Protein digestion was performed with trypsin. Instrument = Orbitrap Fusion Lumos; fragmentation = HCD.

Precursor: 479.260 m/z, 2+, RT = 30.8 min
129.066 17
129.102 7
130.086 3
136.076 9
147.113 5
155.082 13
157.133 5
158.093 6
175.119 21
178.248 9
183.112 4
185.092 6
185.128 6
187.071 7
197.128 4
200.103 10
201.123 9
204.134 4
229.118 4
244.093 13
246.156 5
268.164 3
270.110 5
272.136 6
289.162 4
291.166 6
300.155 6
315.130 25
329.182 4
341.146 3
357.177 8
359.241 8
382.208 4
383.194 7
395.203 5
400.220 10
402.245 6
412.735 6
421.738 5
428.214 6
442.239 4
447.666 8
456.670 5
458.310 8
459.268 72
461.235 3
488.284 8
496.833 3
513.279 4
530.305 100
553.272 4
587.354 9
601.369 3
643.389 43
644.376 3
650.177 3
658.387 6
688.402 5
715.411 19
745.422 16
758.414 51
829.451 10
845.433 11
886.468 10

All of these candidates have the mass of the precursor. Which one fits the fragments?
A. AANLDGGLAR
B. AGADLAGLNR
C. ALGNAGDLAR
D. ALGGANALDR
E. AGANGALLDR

Selected: B, AGADLAGLNR. b and y ions matched to peaks: 4 for A, 13 for B, 5 for C, 3 for D and 8 for E.

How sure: confident
Labelled peaks: {"175.119": "y1 +R", "289.162": "y2 +N", "402.245": "y3 +L", "459.268": "y4 +G", "530.305": "y5 +A", "643.389": "y6 +L", "758.414": "y7 +D", "829.451": "y8 +A", "886.468": "y9 +G", "129.066": "b2 +AG", "200.103": "b3 +A", "315.130": "b4 +D", "428.214": "b5 +L", "158.093": "y1-NH3", "272.136": "y2-NH3", "442.239": "y4-NH3", "513.279": "y5-NH3", "400.220": "a5", "157.133": "internal LA-CO", "185.128": "internal LA", "187.071": "internal AD", "201.123": "internal DL-CO", "229.118": "internal DL", "244.093": "internal GAD", "300.155": "internal ADL", "357.177": "internal GADL"}